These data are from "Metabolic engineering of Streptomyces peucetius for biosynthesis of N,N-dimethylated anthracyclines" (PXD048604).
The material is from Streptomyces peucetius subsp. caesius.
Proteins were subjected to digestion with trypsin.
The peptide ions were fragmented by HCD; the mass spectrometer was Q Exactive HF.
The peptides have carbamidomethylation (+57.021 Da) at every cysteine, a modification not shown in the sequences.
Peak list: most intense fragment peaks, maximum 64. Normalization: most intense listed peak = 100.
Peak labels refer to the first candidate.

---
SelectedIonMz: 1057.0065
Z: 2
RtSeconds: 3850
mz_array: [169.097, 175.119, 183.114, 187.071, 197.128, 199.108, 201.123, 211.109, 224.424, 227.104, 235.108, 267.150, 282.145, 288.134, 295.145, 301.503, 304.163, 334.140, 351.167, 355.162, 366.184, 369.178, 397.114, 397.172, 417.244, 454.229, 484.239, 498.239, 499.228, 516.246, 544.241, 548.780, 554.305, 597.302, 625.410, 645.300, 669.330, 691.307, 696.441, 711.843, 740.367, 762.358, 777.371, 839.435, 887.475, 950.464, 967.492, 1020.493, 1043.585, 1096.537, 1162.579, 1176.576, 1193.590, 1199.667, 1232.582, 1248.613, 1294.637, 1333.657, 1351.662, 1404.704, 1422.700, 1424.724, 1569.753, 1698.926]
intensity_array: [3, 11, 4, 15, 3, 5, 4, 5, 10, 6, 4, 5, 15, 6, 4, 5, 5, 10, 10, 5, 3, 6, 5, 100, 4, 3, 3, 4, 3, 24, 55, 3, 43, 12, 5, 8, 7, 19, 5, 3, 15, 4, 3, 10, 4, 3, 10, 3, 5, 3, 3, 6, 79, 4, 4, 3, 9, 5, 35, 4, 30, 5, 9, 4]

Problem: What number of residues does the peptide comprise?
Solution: The peptide has 19 residues.

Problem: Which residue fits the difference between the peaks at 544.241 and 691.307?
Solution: The gap is 147.066, which matches phenylalanine (F), residue mass 147.068.

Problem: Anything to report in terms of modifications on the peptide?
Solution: Yes, the peptide bears cyclisation to pyroglutamate on the N-terminus.

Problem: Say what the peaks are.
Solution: 175.119 is y1; 183.114 is a2; 187.071 is internal AD; 199.108 is internal TP; 211.109 is b2; 227.104 is internal PE; 267.150 is internal FF-CO; 282.145 is b3; 295.145 is internal FF; 304.163 is y2; 334.140 is internal ADF; 355.162 is internal PEQ; 369.178 is a4; 397.172 is b4; 417.244 is y3; 454.229 is internal PEQV; 516.246 is a5; 544.241 is b5; 548.780 is y9^2; 554.305 is y4; 597.302 is y10^2; 669.330 is y5; 691.307 is b6; 711.843 is y13^2; 740.367 is y6; 839.435 is y7; 950.464 is y8-NH3; 967.492 is y8; 1096.537 is y9; 1176.576 is y10-NH3; 1193.590 is y10; 1294.637 is y11; 1333.657 is y12-H2O; 1351.662 is y12; 1404.704 is y13-H2O; 1422.700 is y13; 1569.753 is y14

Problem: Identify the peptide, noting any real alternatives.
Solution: [Gln->pyro-Glu]-QVADFFAGTPEQVADHLER (confidence 99%)

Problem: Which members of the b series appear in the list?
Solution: b2, b3, b4, b5 and b6.